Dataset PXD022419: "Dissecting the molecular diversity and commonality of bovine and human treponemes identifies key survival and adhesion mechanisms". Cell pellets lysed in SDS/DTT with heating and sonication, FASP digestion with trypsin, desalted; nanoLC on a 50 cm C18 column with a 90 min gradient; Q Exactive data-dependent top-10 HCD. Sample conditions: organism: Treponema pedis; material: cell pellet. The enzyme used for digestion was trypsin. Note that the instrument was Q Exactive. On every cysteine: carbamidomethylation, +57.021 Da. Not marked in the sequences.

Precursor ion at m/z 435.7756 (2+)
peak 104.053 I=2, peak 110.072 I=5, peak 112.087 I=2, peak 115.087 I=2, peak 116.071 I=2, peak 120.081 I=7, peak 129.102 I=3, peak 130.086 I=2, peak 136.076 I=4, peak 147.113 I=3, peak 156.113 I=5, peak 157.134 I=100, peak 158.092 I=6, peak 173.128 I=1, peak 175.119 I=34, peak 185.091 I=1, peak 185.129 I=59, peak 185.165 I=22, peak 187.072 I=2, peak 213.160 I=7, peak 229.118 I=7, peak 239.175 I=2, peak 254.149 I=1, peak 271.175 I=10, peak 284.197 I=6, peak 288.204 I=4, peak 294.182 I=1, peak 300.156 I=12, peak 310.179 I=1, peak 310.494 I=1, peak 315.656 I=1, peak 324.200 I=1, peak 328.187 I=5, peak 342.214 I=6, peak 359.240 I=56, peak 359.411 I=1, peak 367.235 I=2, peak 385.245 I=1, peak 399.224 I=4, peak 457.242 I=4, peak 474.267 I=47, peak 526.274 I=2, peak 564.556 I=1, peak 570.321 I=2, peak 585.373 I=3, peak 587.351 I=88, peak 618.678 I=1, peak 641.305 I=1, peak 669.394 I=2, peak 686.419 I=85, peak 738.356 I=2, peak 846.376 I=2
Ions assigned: y1 175.119 | y2 288.204 | y3 359.240 | y4 474.267 | y5 587.351 | y5^2+ 294.182 | y6 686.419 | b2 185.129 | b3 284.197 | y1-NH3 158.092 | y2-NH3 271.175 | y3-NH3 342.214 | y4-NH3 457.242 | y5-NH3 570.321 | y6-NH3 669.394 | a2 157.134 | internal LV-CO 185.165 | internal DA 187.072 | internal LV 213.160 | internal LD 229.118 | internal LDA 300.156 | internal VLD 328.187 | internal VLDA 399.224 | immonium R-NH3 112.087
Leading candidate: ALVLDAIR
Certainty: 50%
Also possible: ALVLDALR (prob. 50%)
Precursor neutral mass: 869.537 Da